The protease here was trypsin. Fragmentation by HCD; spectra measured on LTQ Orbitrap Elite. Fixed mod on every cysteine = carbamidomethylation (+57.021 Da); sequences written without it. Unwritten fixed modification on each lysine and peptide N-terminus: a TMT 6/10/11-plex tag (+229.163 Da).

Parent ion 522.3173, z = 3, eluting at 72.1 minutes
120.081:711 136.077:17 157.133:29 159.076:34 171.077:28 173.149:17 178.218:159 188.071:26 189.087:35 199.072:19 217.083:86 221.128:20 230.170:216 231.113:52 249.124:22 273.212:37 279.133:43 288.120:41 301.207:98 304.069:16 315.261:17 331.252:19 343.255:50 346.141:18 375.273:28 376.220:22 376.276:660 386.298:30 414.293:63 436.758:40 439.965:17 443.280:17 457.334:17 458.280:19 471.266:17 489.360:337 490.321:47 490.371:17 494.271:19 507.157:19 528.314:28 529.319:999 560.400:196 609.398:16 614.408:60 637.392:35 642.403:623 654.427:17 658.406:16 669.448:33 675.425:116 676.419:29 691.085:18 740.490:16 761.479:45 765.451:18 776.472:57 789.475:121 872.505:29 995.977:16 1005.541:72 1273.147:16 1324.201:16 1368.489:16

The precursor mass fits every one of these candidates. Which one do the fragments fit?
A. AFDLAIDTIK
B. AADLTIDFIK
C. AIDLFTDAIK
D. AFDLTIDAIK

It's C: AIDLFTDAIK.

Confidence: 0.99
Interpreted peaks: 529.319: b3+, 120.081: imm(F), 376.276: y1+, 642.403: b4+, 489.360: y2+, 230.170: tag ion, 560.400: y3+, 789.475: b5+, 675.425: y4+, 301.207: b1+, 217.083: int TD, 1005.541: b7+, 414.293: b2+, 614.408: a4+, 776.472: y5+, 231.113: int FT-H2O, 761.479: a5+, 288.120: int TDA, 273.212: a1+, 189.087: int TD-CO, 386.298: a2+, 872.505: b6-H2O+, 249.124: int FT, 221.128: int FT-CO, 199.072: int TD-H2O